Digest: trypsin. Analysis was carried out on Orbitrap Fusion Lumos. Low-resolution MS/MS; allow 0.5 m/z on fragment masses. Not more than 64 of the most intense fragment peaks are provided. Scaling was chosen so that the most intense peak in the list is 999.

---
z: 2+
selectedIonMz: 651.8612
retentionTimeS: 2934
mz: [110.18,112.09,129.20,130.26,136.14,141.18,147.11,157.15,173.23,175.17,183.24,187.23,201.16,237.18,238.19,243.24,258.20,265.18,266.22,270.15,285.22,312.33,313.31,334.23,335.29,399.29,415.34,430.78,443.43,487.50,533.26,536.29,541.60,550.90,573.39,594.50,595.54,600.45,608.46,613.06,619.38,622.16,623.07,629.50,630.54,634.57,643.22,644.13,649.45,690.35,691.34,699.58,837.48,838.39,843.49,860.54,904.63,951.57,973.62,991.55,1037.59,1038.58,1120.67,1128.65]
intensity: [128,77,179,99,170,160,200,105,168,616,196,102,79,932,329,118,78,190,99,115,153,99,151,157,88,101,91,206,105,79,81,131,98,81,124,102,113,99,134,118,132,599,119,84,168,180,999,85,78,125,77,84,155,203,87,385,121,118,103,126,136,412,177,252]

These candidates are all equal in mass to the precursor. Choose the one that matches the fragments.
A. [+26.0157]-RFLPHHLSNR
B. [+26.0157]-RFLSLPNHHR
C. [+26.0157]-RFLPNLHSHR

(C)

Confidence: 0.85
Peak identities: imm H = 110.18, y1-H2O = 157.15, y1 = 175.17, b1 = 183.24, y2 or b2-H2O = 312.33, b2-NH3 = 313.31, y3 = 399.29, a3 = 415.34, y7++ = 430.78, b3 = 443.43, y4 = 536.29, prec-H2O++ = 643.22, y5 = 649.45, y7-NH3 = 843.49, y7 = 860.54, b7 = 904.63, y8 = 973.62, b8 = 991.55, y9 = 1120.67, b9 = 1128.65